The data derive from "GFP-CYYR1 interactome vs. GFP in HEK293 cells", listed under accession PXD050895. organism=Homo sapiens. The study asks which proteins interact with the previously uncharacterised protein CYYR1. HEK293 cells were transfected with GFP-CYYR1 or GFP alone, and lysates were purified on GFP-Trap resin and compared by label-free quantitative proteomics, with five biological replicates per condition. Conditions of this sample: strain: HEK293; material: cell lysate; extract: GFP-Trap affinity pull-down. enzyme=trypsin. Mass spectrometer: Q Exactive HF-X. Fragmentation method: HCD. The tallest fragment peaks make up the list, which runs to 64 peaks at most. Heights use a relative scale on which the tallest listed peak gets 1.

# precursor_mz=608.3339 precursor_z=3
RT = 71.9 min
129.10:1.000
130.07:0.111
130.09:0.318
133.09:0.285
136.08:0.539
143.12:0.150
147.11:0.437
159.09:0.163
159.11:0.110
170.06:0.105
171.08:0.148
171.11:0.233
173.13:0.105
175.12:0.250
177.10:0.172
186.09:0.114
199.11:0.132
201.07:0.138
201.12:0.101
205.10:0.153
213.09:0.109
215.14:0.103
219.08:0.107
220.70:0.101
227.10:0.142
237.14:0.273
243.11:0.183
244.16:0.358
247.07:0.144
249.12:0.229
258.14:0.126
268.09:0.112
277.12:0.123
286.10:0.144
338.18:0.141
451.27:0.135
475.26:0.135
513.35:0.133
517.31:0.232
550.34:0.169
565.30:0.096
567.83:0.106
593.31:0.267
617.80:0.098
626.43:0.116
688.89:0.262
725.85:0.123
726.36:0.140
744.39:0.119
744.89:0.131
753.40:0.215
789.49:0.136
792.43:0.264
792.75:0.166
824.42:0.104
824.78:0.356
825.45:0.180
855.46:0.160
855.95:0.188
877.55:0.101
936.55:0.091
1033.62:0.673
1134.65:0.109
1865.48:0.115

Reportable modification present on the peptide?
No, none.

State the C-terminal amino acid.
Lysine, symbol K.

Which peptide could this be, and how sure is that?
LGFEGGQTPFYIRIPK
Est. probability: 99%

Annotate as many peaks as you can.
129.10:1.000 y1-18
130.07:0.111 unassigned
130.09:0.318 y1-17
133.09:0.285 unassigned
136.08:0.539 imm. Y
143.12:0.150 a2
147.11:0.437 y1
159.09:0.163 unassigned
159.11:0.110 unassigned
170.06:0.105 unassigned
171.08:0.148 unassigned
171.11:0.233 b2
173.13:0.105 unassigned
175.12:0.250 unassigned
177.10:0.172 unassigned
186.09:0.114 unassigned
199.11:0.132 unassigned
201.07:0.138 unassigned
201.12:0.101 unassigned
205.10:0.153 unassigned
213.09:0.109 unassigned
215.14:0.103 unassigned
219.08:0.107 unassigned
220.70:0.101 unassigned
227.10:0.142 unassigned
237.14:0.273 unassigned
243.11:0.183 int(GGQ)
244.16:0.358 y2
247.07:0.144 unassigned
249.12:0.229 unassigned
258.14:0.126 unassigned
268.09:0.112 unassigned
277.12:0.123 unassigned
286.10:0.144 unassigned
338.18:0.141 unassigned
451.27:0.135 unassigned
475.26:0.135 unassigned
513.35:0.133 y4
517.31:0.232 y8^2+
550.34:0.169 unassigned
565.30:0.096 unassigned
567.83:0.106 y9^2+
593.31:0.267 unassigned
617.80:0.098 unassigned
626.43:0.116 y5
688.89:0.262 y12^2+
725.85:0.123 unassigned
726.36:0.140 unassigned
744.39:0.119 unassigned
744.89:0.131 y13-17^2+
753.40:0.215 y13^2+
789.49:0.136 y6
792.43:0.264 unassigned
792.75:0.166 unassigned
824.42:0.104 unassigned
824.78:0.356 unassigned
825.45:0.180 unassigned
855.46:0.160 y15^2+
855.95:0.188 unassigned
877.55:0.101 unassigned
936.55:0.091 y7
1033.62:0.673 y8
1134.65:0.109 y9
1865.48:0.115 unassigned

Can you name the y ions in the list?
y1, y2, y4, y5, y6, y7, y8, y9, y12, y13 and y15.

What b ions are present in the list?
b2.